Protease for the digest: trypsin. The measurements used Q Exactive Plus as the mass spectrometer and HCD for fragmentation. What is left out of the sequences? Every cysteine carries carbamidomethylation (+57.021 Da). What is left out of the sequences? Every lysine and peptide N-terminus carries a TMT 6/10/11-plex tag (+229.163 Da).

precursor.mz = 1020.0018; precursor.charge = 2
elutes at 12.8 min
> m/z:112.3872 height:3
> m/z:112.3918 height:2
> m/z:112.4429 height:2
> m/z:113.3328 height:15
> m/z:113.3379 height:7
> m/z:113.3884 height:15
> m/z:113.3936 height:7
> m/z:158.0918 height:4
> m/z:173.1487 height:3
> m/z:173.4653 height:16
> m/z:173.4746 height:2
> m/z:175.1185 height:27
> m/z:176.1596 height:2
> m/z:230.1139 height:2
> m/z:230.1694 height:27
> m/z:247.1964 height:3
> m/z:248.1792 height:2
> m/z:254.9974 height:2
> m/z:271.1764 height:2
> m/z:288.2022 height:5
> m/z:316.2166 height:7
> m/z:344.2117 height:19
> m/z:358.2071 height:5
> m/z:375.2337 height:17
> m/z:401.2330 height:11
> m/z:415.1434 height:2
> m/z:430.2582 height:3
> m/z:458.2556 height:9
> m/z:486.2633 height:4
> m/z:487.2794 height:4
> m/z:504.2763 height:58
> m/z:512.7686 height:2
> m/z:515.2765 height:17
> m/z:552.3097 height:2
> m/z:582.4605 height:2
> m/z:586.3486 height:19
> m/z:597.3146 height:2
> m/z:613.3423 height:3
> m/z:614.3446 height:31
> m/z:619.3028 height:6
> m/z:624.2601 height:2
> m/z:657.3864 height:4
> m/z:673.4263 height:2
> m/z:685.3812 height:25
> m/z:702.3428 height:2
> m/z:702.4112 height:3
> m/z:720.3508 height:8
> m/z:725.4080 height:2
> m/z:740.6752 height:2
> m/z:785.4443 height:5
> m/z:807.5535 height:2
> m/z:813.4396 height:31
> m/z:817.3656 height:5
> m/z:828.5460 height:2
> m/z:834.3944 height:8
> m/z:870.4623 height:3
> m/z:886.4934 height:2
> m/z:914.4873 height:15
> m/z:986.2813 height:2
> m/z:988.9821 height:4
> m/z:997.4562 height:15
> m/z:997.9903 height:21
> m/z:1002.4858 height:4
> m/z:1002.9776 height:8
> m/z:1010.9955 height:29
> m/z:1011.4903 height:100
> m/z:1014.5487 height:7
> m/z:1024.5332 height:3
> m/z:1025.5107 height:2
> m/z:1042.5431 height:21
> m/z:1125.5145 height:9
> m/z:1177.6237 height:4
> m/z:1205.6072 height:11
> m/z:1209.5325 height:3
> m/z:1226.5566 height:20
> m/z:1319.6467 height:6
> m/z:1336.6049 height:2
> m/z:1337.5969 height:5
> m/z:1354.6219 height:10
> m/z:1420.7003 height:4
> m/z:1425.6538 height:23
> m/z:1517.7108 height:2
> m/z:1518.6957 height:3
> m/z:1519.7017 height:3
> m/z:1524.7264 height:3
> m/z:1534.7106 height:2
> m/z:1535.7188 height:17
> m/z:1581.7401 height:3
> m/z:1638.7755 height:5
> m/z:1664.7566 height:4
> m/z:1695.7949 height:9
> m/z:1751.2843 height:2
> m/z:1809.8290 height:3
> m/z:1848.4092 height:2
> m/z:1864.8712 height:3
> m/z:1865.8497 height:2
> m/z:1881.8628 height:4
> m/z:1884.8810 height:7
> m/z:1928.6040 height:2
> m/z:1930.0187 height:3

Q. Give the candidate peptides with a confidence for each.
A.
#1 NGGGVAQTQYNTDESIR	99%

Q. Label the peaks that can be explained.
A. parent-NH3++ (1011.49), y4 (504.28), b7 (813.44), b5 (614.34), parent-H2O++ (1011.00), cleaved tag (230.17), y1 (175.12), b6 (685.38), y12 (1425.65), b9 (1042.54), y10 (1226.56), a5 (586.35), b1 (344.21), b4 (515.28), b13 (1535.72), y3 (375.23), y8 (997.46), b8 (914.49), b2 (401.23), b10 (1205.61), y11 (1354.62), y9 (1125.51), y16 (1695.79), b3 (458.26), y6 (720.35), y7 (834.39), a1 (316.22), a9 (1014.55), y5 (619.30), b11 (1319.65), a7 (785.44), y3-NH3 (358.21), y7-NH3 (817.37), y2 (288.20), y15 (1638.78), y11-NH3 (1337.60), y1-NH3 (158.09), a6 (657.39), y4-H2O (486.26), a4 (487.28), b14 (1664.76), b12 (1420.70), y10-NH3 (1209.53), a3 (430.26), b9-H2O (1024.53), y13 (1524.73), b13-NH3 iso1 (1519.70), y14 (1581.74), b16 (1864.87), b13-NH3 (1518.70), a8 (886.49), b9-NH3 (1025.51), y11-H2O (1336.60), y2-NH3 (271.18), y6-H2O (702.34), b5-NH3 (597.31), b13-H2O (1517.71), QT internal (230.11)

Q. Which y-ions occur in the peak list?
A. y1, y2, y3, y4, y5, y6, y7, y8, y9, y10, y11, y12, y13, y14, y15 and y16.

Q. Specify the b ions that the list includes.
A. b1, b2, b3, b4, b5, b6, b7, b8, b9, b10, b11, b12, b13, b14 and b16.

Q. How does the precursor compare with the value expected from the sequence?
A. We calculate m/z 1020.0032, so the error is -1.4 ppm.